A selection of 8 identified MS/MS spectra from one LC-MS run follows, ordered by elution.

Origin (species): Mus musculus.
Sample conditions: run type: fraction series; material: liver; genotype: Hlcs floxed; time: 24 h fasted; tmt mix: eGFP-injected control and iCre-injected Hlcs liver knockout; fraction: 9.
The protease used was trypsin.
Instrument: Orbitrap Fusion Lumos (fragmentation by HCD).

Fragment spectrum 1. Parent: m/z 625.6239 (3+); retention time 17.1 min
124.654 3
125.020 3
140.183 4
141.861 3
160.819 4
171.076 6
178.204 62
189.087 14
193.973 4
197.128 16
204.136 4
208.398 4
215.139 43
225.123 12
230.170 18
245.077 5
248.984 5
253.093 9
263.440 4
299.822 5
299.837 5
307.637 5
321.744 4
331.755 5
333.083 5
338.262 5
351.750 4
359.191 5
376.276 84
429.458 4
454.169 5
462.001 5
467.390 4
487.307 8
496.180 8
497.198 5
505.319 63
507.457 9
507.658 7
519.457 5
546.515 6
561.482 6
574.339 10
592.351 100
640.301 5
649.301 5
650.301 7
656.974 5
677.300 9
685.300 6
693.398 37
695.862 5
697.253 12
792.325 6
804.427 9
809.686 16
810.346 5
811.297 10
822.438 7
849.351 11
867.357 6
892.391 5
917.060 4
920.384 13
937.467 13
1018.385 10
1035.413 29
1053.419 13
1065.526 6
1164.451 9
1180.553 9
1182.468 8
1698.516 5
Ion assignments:
mz,ion
376.276,y1
505.319,y2
592.351,y3
693.398,y4
822.438,y5
937.467,y6
1065.526,y8
1180.553,y9
867.357,b8
1053.419,b10
1182.468,b11
487.307,y2-H2O
574.339,y3-H2O
804.427,y5-H2O
650.301,y10-H2O^2
225.123,b2-H2O
677.300,b6-H2O
792.325,b7-H2O
849.351,b8-H2O
920.384,b9-H2O
1035.413,b10-H2O
1164.451,b11-H2O
215.139,a2
171.076,internal TS-H2O
189.087,internal TS
245.077,internal DE
253.093,internal HD
454.169,internal SNHD
230.170,cleaved tag
Best candidate: ELNSNHDGADETSEK(tmt) [99%]
Intensity explained: 65%
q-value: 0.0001
Order not shown by the fragments: E1-H6

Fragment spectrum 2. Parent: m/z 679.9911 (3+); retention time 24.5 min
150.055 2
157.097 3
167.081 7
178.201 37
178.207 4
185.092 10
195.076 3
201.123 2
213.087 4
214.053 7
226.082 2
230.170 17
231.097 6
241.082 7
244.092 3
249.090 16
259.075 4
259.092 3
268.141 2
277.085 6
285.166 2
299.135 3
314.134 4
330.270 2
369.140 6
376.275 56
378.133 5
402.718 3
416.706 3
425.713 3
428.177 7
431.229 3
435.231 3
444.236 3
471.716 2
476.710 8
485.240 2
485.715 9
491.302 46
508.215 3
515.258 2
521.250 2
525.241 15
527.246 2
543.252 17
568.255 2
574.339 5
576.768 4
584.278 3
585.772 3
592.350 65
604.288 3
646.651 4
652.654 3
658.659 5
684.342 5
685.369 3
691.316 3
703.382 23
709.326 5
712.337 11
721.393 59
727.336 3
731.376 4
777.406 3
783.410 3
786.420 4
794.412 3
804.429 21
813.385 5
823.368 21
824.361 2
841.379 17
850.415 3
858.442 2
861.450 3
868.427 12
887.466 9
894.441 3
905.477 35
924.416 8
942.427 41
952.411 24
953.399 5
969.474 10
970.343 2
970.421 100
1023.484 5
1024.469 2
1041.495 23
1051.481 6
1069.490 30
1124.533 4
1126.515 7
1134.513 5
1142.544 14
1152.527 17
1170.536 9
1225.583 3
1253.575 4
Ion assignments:
mz,ion
376.275,y1
491.302,y2
592.350,y3
721.393,y4
868.427,y5
969.474,y6
485.240,y6^2
259.092,b2
543.252,b4
727.336,b6
841.379,b7
970.421,b8
485.715,b8^2
1069.490,b9
1170.536,b10
585.772,b10^2
574.339,y3-H2O
703.382,y4-H2O
804.429,y5-CH4SO
850.415,y5-H2O
425.713,y5-H2O^2
905.477,y6-CH4SO
691.316,y10-NH3^2
241.082,b2-H2O
369.140,b3-H2O
525.241,b4-H2O
709.326,b6-H2O
823.368,b7-H2O
952.411,b8-H2O
953.399,b8-NH3
476.710,b8-H2O^2
1051.481,b9-H2O
1152.527,b10-H2O
576.768,b10-H2O^2
1253.575,b11-CH4SO
231.097,a2
515.258,a4
813.385,a7
942.427,a8
1041.495,a9
1142.544,a10
658.659,precursor-CH4SO^3
157.097,internal PS-CO
167.081,internal PS-H2O
185.092,internal PS
201.123,internal VT
226.082,internal NE-H2O
244.092,internal NE
249.090,internal TM(ox)
259.075,internal M(ox)E-H2O
277.085,internal M(ox)E
285.166,internal QR
299.135,internal PSN
378.133,internal TM(ox)E
428.177,internal PSNE
527.246,internal PSNEV
230.170,cleaved tag
Best candidate: EEQRPSNEVTM(ox)ETDK(tmt) [99%]
Intensity explained: 81%
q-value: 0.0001
Order not shown by the fragments: Q3-R4, P5-S6

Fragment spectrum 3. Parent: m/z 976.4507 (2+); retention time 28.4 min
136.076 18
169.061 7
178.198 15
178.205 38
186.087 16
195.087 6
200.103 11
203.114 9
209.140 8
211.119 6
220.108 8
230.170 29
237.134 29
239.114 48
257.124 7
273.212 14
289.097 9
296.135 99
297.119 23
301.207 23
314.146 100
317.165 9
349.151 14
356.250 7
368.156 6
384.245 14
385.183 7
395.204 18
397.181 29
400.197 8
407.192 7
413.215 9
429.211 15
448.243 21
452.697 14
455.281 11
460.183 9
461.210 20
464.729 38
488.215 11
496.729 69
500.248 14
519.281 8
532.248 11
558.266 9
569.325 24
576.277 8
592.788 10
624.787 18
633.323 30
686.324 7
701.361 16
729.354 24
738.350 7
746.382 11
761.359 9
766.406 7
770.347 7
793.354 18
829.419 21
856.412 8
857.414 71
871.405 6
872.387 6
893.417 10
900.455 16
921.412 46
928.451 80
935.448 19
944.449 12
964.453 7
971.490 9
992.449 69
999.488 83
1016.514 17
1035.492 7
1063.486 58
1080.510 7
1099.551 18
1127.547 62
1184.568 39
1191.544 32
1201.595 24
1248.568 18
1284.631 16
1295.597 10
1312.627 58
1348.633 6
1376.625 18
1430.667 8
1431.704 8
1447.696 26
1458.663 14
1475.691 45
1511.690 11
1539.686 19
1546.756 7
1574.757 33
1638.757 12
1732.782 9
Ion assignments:
mz,ion
314.146,y3
413.215,y4
576.277,y5
761.359,y7
301.207,b1
448.243,b2
519.281,b3
633.323,b4
793.354,b5
921.412,b6
992.449,b7
1063.486,b8
1191.544,b9
1248.568,b10
1376.625,b11
1539.686,b12
1638.757,b13
296.135,y3-H2O
395.204,y4-H2O
558.266,y5-H2O
686.324,y6-H2O
871.405,y8-H2O
872.387,y8-NH3
384.245,b2-CH4SO
455.281,b3-CH4SO
569.325,b4-CH4SO
729.354,b5-CH4SO
857.414,b6-CH4SO
928.451,b7-CH4SO
999.488,b8-CH4SO
1127.547,b9-CH4SO
1184.568,b10-CH4SO
1312.627,b11-CH4SO
1475.691,b12-CH4SO
1574.757,b13-CH4SO
273.212,a1
893.417,a6
964.453,a7
1035.492,a8
1348.633,a11
1511.690,a12
944.449,precursor-CH4SO^2
257.124,internal AQG
349.151,internal GQY
385.183,internal AQGQ
400.197,internal YVH
136.076,immonium Y
230.170,cleaved tag
Best candidate: (tmt)-AM(ox)ANC(cam)QAAQGQYVHTG [99%]
Intensity explained: 62%
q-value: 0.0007
Order not shown by the fragments: H14-G16

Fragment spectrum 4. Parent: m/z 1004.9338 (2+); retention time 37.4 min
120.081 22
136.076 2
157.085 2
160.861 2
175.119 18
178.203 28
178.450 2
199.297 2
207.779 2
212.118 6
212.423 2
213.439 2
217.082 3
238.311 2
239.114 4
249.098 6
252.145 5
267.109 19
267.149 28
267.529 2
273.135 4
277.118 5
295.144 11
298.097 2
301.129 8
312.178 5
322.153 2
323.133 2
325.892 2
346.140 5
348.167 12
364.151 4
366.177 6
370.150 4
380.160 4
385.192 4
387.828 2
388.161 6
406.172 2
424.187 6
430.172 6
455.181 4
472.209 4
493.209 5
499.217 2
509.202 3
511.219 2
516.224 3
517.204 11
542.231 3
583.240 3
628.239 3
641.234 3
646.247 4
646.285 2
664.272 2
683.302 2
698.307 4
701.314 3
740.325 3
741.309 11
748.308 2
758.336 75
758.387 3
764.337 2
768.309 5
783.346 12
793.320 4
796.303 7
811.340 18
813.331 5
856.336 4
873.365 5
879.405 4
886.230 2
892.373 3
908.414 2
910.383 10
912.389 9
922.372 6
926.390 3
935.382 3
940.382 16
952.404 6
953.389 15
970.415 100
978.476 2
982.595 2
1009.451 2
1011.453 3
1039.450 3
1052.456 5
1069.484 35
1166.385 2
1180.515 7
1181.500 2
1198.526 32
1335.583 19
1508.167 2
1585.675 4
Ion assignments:
mz,ion
175.119,y1
312.178,y2
472.209,y3
701.314,y5
758.336,y6
873.365,y7
970.415,y8
1069.484,y9
1198.526,y10
1335.583,y11
1585.675,y13
295.144,b2
424.187,b3
511.219,b4
811.340,b6
940.382,b7
1039.450,b8
455.181,y3-NH3
583.240,y4-NH3
683.302,y5-H2O
740.325,y6-H2O
741.309,y6-NH3
856.336,y7-NH3
952.404,y8-H2O
953.389,y8-NH3
1052.456,y9-NH3
1180.515,y10-H2O
1181.500,y10-NH3
406.172,b3-H2O
493.209,b4-H2O
922.372,b7-H2O
267.149,a2
783.346,a6
912.389,a7
1011.453,a8
217.082,internal ES
239.114,internal HE-CO
249.098,internal HE-H2O
267.109,internal HE
273.135,internal YH-CO
277.118,internal FE
298.097,internal C(cam)H
301.129,internal YH
346.140,internal FES-H2O
348.167,internal HEV-H2O
364.151,internal FES
366.177,internal HEV
370.150,internal SYH-H2O
388.161,internal SYH
430.172,internal YHE
499.217,internal PDGTQ
517.204,internal ESYH
120.081,immonium F
136.076,immonium Y
Best candidate: FFESYHEVPDGTQC(cam)HR [99%]
Intensity explained: 79%
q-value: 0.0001
Order not shown by the fragments: T12-Q13

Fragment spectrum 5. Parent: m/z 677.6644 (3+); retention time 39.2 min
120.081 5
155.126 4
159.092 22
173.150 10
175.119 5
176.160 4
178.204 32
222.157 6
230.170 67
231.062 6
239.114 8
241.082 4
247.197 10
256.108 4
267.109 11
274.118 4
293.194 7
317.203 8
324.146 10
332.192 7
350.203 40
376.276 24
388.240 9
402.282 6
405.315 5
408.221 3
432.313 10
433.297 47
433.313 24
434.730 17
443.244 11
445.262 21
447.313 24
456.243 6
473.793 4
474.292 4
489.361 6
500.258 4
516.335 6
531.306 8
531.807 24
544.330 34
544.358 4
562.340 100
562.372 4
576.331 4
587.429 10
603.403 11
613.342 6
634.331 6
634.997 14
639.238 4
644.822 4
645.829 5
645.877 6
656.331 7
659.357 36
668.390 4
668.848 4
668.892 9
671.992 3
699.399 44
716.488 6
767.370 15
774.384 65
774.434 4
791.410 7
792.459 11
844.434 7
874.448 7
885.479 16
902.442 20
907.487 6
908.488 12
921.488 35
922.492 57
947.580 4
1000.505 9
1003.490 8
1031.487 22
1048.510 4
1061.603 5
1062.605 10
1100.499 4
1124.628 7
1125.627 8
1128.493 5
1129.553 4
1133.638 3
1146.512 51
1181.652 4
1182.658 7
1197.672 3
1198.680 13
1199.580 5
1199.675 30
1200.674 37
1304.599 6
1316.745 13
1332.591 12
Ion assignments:
mz,ion
376.276,y1
433.297,y2
562.340,y3
699.399,y4
350.203,y4^2
885.479,y5
443.244,y5^2
1000.505,y6
1129.553,y7
317.203,b1
388.240,b2
445.262,b3
544.330,b4
659.357,b5
774.384,b6
902.442,b7
1031.487,b8
1146.512,b9
1332.591,b10
434.730,y5-NH3^2
1128.493,b9-H2O
516.335,a4
874.448,a7
1003.490,a8
1304.599,a10
671.992,precursor-NH3^3
231.062,internal DD
239.114,internal HE-CO
267.109,internal HE
324.146,internal WH
159.092,immonium W
230.170,cleaved tag
Best candidate: (tmt)-SAGVDDQEN(deam)WHEGK(tmt) [99%]
Intensity explained: 54%
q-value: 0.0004
Order not shown by the fragments: none

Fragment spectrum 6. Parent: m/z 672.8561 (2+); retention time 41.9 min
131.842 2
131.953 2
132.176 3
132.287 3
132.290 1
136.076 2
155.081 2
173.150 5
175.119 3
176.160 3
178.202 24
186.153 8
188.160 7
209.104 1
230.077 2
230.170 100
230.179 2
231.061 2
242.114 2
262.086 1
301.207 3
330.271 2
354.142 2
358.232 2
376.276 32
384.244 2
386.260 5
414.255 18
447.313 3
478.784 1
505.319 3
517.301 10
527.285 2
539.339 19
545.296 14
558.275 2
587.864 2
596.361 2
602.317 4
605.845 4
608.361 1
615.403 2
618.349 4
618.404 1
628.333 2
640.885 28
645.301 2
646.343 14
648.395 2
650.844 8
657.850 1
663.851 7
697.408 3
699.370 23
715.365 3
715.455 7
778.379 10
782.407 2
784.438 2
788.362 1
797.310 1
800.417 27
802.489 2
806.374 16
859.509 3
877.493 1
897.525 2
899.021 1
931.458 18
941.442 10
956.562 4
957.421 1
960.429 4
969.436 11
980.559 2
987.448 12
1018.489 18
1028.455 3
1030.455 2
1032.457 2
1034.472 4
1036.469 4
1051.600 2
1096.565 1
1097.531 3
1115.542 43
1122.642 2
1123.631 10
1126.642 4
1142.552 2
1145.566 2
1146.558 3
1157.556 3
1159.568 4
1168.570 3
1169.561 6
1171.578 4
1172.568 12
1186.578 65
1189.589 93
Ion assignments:
mz,ion
376.276,y1
539.339,y2
699.370,y3
800.417,y4
931.458,y5
1018.489,y6
414.255,b2
545.296,b3
646.343,b4
806.374,b5
969.436,b6
782.407,y4-H2O
527.285,b3-H2O
628.333,b4-H2O
788.362,b5-H2O
386.260,a2
517.301,a3
618.349,a4
778.379,a5
941.442,a6
663.851,precursor-H2O^2
136.076,immonium Y
230.170,cleaved tag
Best candidate: (tmt)-PSMTC(cam)YK(tmt) [99%]
Intensity explained: 43%
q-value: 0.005
Order not shown by the fragments: none

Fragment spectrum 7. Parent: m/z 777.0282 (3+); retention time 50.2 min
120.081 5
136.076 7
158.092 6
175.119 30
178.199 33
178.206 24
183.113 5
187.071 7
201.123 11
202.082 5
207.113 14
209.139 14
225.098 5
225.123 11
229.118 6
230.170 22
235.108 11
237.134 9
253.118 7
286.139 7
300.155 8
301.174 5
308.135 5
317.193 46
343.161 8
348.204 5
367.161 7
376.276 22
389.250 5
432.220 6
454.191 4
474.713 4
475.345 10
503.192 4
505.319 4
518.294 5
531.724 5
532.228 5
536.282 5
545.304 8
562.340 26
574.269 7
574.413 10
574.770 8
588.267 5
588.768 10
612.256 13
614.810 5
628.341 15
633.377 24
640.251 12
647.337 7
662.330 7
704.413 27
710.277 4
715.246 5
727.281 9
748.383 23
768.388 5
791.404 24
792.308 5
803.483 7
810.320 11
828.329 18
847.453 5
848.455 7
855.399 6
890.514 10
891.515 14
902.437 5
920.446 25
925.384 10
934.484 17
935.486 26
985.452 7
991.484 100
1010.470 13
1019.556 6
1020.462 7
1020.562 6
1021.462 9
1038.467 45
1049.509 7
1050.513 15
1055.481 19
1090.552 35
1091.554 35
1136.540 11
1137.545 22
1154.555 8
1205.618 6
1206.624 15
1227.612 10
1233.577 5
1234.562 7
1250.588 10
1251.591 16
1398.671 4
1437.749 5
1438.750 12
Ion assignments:
mz,ion
175.119,y1
317.193,y3
432.220,y4
545.304,y5
855.399,y7
1055.481,y9
1154.555,y10
229.118,b2
343.161,b3
503.192,b4
640.251,b5
727.281,b6
828.329,b7
925.384,b8
1038.467,b9
588.267,b10^2
158.092,y1-NH3
628.341,y6-CH4SO
791.404,y7-CH4SO
920.446,y8-CH4SO
991.484,y9-CH4SO
1090.552,y10-CH4SO
1136.540,y10-H2O
1227.612,y11-CH4SO
1437.749,y13-CH4SO
985.452,y17-NH3^2
810.320,b7-H2O
454.191,b8-H2O^2
1020.462,b9-H2O
201.123,a2
612.256,a5
1010.470,a9
286.139,internal STP
300.155,internal VAE
348.204,internal PLH
136.076,immonium Y
1021.462,b9-H2O iso1
1091.554,y10-CH4SO iso1
Best candidate: LDNC(cam)HSTPLHVAEYM(ox)LDAAR [99%]
Intensity explained: 48%
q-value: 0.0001
Order not shown by the fragments: L1-D2, A12-E13, Y14-M15

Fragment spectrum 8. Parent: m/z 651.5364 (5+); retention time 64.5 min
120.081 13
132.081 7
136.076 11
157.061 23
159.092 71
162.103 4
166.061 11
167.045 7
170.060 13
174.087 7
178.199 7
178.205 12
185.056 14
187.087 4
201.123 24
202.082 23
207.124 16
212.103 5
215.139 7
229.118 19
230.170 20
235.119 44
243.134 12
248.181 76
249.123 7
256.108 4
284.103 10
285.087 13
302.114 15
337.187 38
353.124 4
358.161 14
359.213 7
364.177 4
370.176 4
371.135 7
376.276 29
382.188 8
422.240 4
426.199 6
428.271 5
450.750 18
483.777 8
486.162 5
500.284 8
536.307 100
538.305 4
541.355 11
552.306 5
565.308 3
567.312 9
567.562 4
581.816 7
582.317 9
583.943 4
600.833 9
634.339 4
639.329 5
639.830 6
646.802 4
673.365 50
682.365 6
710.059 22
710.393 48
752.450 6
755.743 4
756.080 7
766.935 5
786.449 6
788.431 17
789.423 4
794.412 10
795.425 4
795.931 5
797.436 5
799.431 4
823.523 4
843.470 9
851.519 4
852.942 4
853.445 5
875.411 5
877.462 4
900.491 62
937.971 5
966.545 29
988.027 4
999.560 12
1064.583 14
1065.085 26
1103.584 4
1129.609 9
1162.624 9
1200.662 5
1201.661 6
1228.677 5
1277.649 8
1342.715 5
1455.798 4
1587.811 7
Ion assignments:
mz,ion
376.276,y1
536.307,y2
673.365,y3
337.187,y3^2
786.449,y4
843.470,y5
422.240,y5^2
900.491,y6
450.750,y6^2
999.560,y7
500.284,y7^2
1162.624,y8
581.816,y8^2
1277.649,y9
639.329,y9^2
1587.811,y12
794.412,y12^2
358.161,internal DLE
382.188,internal FPH
426.199,internal PNVD
120.081,immonium F
136.076,immonium Y
159.092,immonium W
230.170,cleaved tag
582.317,y8^2 iso1
639.830,y9^2 iso1
Best candidate: (tmt)-SNWDLEFPHPTLPNVDYVGGLHC(cam)K(tmt) [90%]
Intensity explained: 42%
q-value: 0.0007
Order not shown by the fragments: S1-L12, P13-V15